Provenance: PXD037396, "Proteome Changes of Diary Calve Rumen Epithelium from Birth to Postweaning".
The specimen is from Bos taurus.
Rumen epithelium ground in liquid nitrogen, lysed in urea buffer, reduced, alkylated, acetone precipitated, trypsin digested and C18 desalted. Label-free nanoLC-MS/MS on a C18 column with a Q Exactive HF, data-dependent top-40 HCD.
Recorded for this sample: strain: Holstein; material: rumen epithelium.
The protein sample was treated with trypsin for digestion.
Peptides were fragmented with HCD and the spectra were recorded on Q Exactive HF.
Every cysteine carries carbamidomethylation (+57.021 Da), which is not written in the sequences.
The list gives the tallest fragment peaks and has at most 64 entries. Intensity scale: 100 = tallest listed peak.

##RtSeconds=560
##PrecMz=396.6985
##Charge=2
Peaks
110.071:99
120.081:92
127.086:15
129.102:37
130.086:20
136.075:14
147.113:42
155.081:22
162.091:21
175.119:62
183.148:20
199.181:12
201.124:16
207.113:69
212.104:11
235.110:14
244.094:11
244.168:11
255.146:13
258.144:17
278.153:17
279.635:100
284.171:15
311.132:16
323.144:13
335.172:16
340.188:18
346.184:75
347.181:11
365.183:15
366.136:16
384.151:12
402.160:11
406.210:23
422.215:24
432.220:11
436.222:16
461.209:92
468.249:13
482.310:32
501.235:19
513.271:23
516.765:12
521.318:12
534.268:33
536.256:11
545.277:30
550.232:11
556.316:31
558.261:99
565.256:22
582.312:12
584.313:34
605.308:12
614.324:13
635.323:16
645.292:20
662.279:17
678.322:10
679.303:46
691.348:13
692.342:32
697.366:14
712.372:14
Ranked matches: {"INEASMK": "90%"}
Modified residues: none
Formula: C32H57N9O12S
Calculated monoisotopic mass: 791.3847 Da
Backbone bonds with an ion: 6 of 6
Observed mass: 791.382 Da
Order not shown by the fragments: none
Peak identities: 147.113 y1, 278.153 y2, 365.183 y3, 436.222 y4, 565.256 y5, 679.303 y6, 129.102 y1-H2O, 130.086 y1-NH3, 662.279 y6-NH3